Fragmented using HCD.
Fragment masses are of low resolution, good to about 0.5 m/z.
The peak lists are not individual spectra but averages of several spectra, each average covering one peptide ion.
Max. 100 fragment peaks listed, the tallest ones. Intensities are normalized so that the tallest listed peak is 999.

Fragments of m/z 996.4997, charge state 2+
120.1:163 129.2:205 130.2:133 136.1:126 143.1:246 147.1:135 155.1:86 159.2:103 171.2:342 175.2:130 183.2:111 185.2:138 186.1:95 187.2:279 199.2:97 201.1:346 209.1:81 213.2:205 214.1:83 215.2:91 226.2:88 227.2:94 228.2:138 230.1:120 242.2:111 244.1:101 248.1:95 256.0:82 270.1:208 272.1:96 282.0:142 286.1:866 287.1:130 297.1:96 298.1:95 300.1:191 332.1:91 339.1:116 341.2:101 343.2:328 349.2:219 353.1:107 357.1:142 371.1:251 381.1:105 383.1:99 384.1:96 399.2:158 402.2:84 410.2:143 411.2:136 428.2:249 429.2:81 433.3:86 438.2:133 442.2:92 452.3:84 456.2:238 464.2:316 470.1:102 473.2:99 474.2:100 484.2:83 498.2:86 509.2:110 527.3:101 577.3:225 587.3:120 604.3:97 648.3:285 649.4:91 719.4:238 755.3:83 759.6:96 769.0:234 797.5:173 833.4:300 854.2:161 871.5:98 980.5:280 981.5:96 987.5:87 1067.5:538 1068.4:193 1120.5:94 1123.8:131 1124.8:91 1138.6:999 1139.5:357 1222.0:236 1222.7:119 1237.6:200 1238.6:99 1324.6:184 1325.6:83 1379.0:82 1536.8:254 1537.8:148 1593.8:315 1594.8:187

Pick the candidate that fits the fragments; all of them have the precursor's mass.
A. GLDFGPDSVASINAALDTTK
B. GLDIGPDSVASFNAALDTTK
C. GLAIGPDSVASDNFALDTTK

The answer is B.

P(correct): 99%
Annotation: {"120.1": "imm(F)", "143.1": "a2", "147.1": "y1", "171.2": "b2", "230.1": "y2-H2O", "248.1": "y2", "286.1": "b3", "349.2": "y3", "399.2": "b4", "428.2": "a5", "438.2": "b5-H2O", "456.2": "b5", "464.2": "y4", "577.3": "y5", "648.3": "y6", "649.4": "y6 13C", "719.4": "y7", "755.3": "b8", "769.0": "y15 2+", "797.5": "y16 2+", "833.4": "y8", "980.5": "y9", "981.5": "y9 13C", "987.5": "p-H2O 2+", "1067.5": "y10", "1068.4": "y10 13C", "1120.5": "y11-H2O", "1138.6": "y11", "1139.5": "y11 13C", "1237.6": "y12", "1238.6": "y12 13C", "1324.6": "y13", "1325.6": "y13 13C", "1536.8": "y15", "1537.8": "y15 13C", "1593.8": "y16", "1594.8": "y16 13C"}